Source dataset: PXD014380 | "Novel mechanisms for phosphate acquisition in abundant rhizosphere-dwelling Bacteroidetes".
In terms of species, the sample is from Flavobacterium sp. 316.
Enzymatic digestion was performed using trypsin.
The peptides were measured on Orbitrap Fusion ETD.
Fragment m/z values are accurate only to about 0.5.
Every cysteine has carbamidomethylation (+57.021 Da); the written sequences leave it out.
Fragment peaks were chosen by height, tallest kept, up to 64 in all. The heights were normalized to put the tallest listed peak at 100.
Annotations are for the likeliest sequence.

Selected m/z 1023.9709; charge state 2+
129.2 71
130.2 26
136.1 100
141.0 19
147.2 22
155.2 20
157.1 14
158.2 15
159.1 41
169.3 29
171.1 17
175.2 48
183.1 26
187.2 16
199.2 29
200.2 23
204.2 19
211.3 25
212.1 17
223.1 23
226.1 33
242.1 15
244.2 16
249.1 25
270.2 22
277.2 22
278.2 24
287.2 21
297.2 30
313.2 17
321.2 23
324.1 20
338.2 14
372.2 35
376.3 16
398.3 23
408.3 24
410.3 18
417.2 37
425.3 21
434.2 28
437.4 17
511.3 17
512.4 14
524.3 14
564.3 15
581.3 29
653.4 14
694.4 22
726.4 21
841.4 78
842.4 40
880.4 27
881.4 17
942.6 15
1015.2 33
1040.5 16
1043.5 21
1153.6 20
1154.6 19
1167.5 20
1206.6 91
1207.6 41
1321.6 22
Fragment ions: 175.2 (y1 +R); 338.2 (y2 +Y); 425.3 (y3 +S); 524.3 (y4 +V); 581.3 (y5 +G); 694.4 (y6 +I); 880.4 (y7 +W); 1043.5 (y8 +Y); 1206.6 (y9 +Y); 1321.6 (y10 +D); 942.6 (y14++); 278.2 (b2 +YN); 434.2 (b3 +R); 726.4 (b5 +YE); 841.4 (b6 +D); 1167.5 (b8 +YY); 157.1 (y1-H2O); 158.2 (y1-NH3); 321.2 (y2-NH3); 408.3 (y3-NH3); 564.3 (y5-NH3); 417.2 (b3-NH3); 1015.2 (parent-H2O++); 159.1 (imm(W)); 842.4 (b6 13C); 881.4 (y7 13C); 1207.6 (y9 13C)
Putative peptide: YNRYEDYYWIGVSYR (0.99)
Modified residues: none; Formula: C97H127N23O27; Matched intensity: 47%; Cleavages seen: 13 of 14; Precursor neutral mass: 2045.927 Da